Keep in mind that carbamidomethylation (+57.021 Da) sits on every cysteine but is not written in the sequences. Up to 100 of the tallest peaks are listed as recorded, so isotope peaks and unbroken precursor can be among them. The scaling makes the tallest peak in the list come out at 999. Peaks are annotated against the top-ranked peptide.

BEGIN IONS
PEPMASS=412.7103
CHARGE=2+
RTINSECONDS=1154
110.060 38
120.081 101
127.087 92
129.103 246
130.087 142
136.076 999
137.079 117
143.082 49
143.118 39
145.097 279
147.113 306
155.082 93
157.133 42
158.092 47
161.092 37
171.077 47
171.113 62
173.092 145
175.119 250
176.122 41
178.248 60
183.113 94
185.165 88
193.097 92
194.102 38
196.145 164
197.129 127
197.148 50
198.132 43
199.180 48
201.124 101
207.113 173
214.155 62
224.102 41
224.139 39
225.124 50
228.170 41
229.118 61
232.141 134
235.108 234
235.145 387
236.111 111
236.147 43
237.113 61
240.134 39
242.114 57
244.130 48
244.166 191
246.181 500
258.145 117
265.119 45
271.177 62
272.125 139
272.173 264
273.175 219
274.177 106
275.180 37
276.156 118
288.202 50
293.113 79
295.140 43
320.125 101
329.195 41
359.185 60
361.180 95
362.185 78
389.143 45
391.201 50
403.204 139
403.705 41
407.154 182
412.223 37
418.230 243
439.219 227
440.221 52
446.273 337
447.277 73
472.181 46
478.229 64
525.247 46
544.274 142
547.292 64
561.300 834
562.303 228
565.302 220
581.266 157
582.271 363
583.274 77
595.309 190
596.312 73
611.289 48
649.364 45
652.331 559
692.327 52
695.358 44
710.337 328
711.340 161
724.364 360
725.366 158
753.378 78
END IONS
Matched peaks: y1 (147.113), y2 (246.181), y4 (418.230), y5 (565.302), y6 (652.331), y7 (753.378), b2 (173.092), y1-H2O (129.103), y1-NH3 (130.087), y2-H2O (228.170), y5-H2O (547.292), b2-H2O (155.082), b3-H2O (242.114), a2 (145.097), internal GDV (272.125), internal FGD (320.125), internal SFGD (407.154), immonium F (120.081)
Interpretation: ATSFGDVK, very high
PTMs: none
Calculated monoisotopic mass: 823.4076 Da
Precursor error: -1.9 ppm
Bond coverage: 6 of 7

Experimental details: Taxonomy: Moorella thermoacetica ATCC 39073. Sample conditions: strain: ATCC 39073. Proteolytic enzyme: trypsin. Instrument: Orbitrap Fusion Lumos; fragmentation: HCD.